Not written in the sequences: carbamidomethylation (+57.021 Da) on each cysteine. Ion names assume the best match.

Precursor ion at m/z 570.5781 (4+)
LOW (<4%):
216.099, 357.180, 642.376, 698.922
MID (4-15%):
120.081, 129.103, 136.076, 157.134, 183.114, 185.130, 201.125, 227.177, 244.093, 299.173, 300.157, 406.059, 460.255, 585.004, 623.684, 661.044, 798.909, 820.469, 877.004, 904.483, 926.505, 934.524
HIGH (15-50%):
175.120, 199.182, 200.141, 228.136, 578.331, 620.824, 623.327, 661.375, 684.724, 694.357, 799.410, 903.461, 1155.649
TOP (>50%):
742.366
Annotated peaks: 175.120 -> y1, 200.141 -> a2, 228.136 -> b2, 299.173 -> b3, 300.157 -> ALD internal, 357.180 -> INE internal, 578.331 -> y10++, 585.004 -> y15+++, 642.376 -> y11++, 661.044 -> y17+++, 661.375 -> y5, 684.724 -> y18+++, 698.922 -> y12++, 820.469 -> y14++, 877.004 -> y15++, 934.524 -> y16++, 1155.649 -> y10
Leading candidate: NLALDINELKPGNLLKDKDR, 99%
Modified residues: none
Chemical formula: C99H171N29O32
Calculated monoisotopic mass: 2278.2645 Da
From protein: CCR4-NOT transcription complex subunit 1 (CNOT1, A5YKK6)
Precursor neutral mass: 2278.283 Da

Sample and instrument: The sample under study is from Homo sapiens. Proteins were cut into peptides with trypsin. How were the ions fragmented? By HCD.